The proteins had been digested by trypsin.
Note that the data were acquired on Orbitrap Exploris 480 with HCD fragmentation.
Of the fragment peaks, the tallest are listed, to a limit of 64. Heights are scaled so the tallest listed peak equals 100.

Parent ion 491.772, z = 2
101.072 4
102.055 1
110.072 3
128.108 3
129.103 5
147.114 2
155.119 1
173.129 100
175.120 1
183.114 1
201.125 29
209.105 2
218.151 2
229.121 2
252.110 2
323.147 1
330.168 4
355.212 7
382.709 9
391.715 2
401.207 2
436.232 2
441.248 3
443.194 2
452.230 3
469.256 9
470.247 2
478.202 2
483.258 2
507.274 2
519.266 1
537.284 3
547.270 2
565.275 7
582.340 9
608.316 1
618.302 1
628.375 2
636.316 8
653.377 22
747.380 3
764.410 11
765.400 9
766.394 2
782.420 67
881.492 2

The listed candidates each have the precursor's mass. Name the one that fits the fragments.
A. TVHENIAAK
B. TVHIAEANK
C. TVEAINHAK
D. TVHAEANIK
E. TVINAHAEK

(C)

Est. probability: 99%
Ion assignments: 147.114: y1, 218.151: y2, 355.212: y3, 469.256: y4, 582.340: y5, 653.377: y6, 782.420: y7, 391.715: y7++, 881.492: y8, 441.248: y8++, 201.125: b2, 330.168: b3, 401.207: b4, 765.400: b7, 129.103: y1-H2O, 452.230: y4-NH3, 764.410: y7-H2O, 382.709: y7-H2O++, 183.114: b2-H2O, 747.380: b7-H2O, 173.129: a2, 483.258: p-NH3++, 209.105: int. HA, 229.121: int. VE, 252.110: int. NH, 323.147: int. NHA, 436.232: int. AINH, 102.055: Imm-E, 110.072: Imm-H